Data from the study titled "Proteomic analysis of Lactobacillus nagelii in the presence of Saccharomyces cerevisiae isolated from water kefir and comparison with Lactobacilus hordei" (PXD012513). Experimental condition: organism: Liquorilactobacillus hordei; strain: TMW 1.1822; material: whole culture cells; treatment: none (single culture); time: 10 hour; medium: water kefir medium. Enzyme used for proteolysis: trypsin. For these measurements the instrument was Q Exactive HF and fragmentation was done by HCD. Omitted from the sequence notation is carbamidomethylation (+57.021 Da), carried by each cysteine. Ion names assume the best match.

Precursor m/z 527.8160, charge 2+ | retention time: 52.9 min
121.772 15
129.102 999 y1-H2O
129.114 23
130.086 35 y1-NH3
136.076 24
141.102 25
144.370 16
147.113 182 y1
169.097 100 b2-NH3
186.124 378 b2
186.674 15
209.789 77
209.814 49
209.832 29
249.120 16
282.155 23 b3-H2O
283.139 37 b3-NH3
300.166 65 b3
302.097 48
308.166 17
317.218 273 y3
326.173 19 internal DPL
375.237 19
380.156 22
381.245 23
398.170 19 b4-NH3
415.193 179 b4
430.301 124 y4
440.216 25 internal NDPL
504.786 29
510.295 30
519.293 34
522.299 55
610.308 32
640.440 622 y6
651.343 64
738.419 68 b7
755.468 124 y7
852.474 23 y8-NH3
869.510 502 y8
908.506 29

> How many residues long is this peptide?
10 residues.

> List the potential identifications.
- GKNDPLIGLK (very high, 99%)